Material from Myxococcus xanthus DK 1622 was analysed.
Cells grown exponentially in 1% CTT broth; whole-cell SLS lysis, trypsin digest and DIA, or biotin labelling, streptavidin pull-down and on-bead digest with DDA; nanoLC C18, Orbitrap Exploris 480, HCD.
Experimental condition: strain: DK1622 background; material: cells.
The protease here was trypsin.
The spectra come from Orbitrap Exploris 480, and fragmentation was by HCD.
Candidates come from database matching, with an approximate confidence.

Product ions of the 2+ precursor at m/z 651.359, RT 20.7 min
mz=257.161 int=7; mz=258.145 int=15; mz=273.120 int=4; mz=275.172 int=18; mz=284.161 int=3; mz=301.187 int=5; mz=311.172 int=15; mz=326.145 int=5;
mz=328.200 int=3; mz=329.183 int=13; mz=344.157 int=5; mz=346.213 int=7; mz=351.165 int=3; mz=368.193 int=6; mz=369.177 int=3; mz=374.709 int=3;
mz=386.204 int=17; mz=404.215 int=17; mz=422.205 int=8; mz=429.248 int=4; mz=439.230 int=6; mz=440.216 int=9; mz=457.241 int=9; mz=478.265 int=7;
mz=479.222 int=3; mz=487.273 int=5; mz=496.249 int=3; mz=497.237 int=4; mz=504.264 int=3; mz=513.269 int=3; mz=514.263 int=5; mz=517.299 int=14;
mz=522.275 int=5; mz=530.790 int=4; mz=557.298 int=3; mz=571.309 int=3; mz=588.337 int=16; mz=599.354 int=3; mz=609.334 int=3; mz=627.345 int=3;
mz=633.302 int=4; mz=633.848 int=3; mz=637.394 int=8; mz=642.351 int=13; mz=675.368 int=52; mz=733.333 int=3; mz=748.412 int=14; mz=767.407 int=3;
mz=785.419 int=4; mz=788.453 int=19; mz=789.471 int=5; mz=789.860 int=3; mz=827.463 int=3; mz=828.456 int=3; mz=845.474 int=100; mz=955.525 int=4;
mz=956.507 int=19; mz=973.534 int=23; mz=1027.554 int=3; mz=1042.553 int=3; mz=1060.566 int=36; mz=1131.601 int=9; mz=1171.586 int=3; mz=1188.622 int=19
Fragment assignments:
ion	m/z
y2-H2O	257.16
y2-NH3	258.15
y2	275.17
b3-H2O	326.15
b3	344.16
y4	517.30
y5-NH3	571.31
y5	588.34
precursor-H2O^2	642.35
b7-H2O	767.41
b7	785.42
Ranked matches:
* TQNEKLAELQK [80%]
* TQNEKLALEQK [10%]